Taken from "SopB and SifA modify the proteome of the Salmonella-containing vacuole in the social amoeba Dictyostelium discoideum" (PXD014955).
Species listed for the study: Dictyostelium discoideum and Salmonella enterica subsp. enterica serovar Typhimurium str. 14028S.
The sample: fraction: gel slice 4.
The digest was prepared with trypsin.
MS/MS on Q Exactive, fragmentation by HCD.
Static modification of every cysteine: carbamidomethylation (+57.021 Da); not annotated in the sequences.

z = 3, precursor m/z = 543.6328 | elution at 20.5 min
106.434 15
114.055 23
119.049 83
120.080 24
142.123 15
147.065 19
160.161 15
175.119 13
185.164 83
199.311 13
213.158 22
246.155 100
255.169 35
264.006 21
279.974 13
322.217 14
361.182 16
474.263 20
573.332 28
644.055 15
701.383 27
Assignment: VIDSSDVLVQVLDAR
Conf.: 0.99
Other candidates: -
PTMs: none | Molecular formula: C70H121N19O25 | Calculated mass: 1627.8781 Da | Precursor error: -0.9 ppm | Intensity explained: 50% | Protein match: Nucleolar GTP-binding protein 2 (DDB_G0280289, Q54VK1) | Position in protein: 216-230 | Species: Dictyostelium discoideum
What each peak is:
y2 246.16
a2 185.16
y5 573.33
y6 701.38
b2 213.16
y4 474.26
y3 361.18
y1 175.12